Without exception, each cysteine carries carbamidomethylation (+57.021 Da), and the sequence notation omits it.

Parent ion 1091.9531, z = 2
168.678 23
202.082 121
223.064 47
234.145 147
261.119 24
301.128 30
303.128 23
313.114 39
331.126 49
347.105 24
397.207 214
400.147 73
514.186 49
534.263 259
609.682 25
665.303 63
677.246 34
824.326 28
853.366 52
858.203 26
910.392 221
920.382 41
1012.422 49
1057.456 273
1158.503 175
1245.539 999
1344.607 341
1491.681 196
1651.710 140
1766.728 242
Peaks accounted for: 202.082 b2+, 234.145 y2+, 261.119 a3+, 301.128 internal-HY, 303.128 internal-SSGA, 331.126 internal-SGAD, 397.207 y3+, 400.147 b5-NH3+, 514.186 b6-H2O+, 534.263 y4+, 665.303 y5+, 853.366 y7+, 910.392 y8+, 1057.456 y9+, 1158.503 y10+, 1245.539 y11+, 1344.607 y12+, 1491.681 y13+, 1651.710 y14+, 1766.728 y15+
Suggested sequence: NSSGADCFVSTFGGMMHYSK, probability 99%
Formula: C92H135N25O31S3
Calculated monoisotopic mass: 2181.8918 Da
Precursor mass error: -0.1 ppm
Matched intensity: 92%
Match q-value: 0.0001
Neutral mass: 2181.892 Da
Order taken from the database: N1-S2, S3-A5, G14-M15, S19-K20

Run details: This one is from Nitrososphaera viennensis EN76. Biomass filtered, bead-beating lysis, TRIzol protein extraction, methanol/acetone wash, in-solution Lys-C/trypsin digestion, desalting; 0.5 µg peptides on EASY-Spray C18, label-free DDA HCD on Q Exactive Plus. The sample: strain: EN76; material: cells; treatment: copper limitation (TETA chelator); time: 13 days; extract: TRIzol protein extract. Proteolytic enzyme: trypsin. The experiment used Q Exactive Plus as its mass spectrometer. The software merged each recognised isotope cluster into one peak at charge 1.